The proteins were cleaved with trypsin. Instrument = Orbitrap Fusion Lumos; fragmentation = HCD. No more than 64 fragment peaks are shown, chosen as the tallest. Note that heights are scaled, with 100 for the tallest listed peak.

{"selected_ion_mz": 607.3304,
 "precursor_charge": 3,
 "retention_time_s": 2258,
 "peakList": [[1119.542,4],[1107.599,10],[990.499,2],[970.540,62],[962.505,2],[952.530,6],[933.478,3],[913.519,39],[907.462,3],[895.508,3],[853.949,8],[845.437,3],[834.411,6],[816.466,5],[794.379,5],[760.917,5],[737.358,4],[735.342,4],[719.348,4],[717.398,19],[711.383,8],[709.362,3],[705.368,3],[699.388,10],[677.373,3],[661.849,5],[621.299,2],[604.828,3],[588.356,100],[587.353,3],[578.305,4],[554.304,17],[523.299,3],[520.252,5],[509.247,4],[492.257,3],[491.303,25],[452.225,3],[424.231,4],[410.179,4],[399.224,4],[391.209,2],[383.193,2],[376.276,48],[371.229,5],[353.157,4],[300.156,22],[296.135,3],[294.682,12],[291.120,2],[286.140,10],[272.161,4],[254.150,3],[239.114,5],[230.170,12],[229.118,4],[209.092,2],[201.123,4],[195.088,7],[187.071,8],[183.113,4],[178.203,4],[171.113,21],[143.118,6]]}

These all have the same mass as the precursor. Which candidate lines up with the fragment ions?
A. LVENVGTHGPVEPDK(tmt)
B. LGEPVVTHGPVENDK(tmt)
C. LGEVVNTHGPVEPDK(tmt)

Candidate C: LGEVVNTHGPVEPDK(tmt).

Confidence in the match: firm
Fragment ions: [(376.276, "y1"), (491.303, "y2"), (588.356, "y3"), (294.682, "y3(2+)"), (717.398, "y4"), (816.466, "y5"), (913.519, "y6"), (970.540, "y7"), (1107.599, "y8"), (554.304, "y8(2+)"), (604.828, "y9(2+)"), (661.849, "y10(2+)"), (711.383, "y11(2+)"), (760.917, "y12(2+)"), (853.949, "y14(2+)"), (171.113, "b2"), (300.156, "b3"), (399.224, "b4"), (907.462, "b9"), (699.388, "y4-H2O"), (895.508, "y6-H2O"), (952.530, "y7-H2O"), (845.437, "y14-NH3(2+)"), (143.118, "a2"), (272.161, "a3"), (371.229, "a4"), (187.071, "GE internal"), (195.088, "HG internal"), (201.123, "EV-CO internal"), (229.118, "EV internal"), (239.114, "TH internal"), (254.150, "GPV internal"), (286.140, "GEV internal"), (296.135, "THG internal"), (353.157, "NTH internal"), (383.193, "GPVE internal"), (391.209, "HGPV internal"), (410.179, "NTHG internal"), (452.225, "VNTH internal"), (230.170, "whole tag")]